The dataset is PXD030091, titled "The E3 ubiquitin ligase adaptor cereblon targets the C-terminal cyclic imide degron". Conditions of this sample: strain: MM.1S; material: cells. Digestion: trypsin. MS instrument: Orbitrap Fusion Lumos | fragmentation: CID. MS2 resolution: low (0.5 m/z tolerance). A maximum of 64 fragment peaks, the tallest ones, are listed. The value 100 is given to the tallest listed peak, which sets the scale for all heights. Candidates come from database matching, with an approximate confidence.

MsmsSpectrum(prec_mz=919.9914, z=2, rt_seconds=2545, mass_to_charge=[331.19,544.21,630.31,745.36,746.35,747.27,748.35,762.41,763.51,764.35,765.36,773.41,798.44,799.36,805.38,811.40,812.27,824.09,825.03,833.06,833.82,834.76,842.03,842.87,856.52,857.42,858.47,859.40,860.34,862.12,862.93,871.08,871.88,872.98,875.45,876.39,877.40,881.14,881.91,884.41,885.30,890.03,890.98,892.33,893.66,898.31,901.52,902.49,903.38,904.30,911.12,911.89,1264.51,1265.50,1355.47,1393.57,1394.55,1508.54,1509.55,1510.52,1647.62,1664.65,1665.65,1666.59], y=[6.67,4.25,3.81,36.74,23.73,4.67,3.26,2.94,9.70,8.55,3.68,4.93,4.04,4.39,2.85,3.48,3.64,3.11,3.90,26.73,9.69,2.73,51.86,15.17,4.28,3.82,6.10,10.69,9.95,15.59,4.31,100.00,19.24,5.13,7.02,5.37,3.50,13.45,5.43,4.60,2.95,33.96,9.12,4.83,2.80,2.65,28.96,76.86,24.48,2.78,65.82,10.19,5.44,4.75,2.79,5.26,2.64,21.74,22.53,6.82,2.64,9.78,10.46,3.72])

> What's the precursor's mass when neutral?
Take the m/z, subtract 1.00728, multiply what remains by 2, and you get 1837.968 Da.

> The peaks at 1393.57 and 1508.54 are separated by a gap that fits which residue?
The distance between the peaks is 114.97, which fits the residue mass of aspartate (D), 115.03.

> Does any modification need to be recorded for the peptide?
Modified: yes (a TMT 6/10/11-plex tag on the N-terminus and a TMT 6/10/11-plex tag on K4).

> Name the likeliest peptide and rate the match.
[TMT6plex]-NAEK[TMT6plex]YAEEDRR
ID confidence: 99%

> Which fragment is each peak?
{"y2": 331.19, "b3": 544.21, "b10++": 833.06, "b4-NH3": 884.41, "b4-NH3 M+1": 885.30, "b4": 901.52, "precursor-H2O++": 911.12, "b7": 1264.51, "b7 M+1": 1265.50, "b8": 1393.57, "b8 M+1": 1394.55, "b9": 1508.54, "b9 M+1": 1509.55, "b10-NH3": 1647.62, "b10": 1664.65, "b10 M+1": 1665.65}

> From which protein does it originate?
Stress-70 protein, mitochondrial (HSPA9, P38646, Homo sapiens), residues 564 to 574 (shared; other genes: 1).

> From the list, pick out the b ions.
b3, b4, b7, b8, b9 and b10.

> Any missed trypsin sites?
The enzyme failed to cut after K4 and R10, giving a count of 2.

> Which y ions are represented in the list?
y2.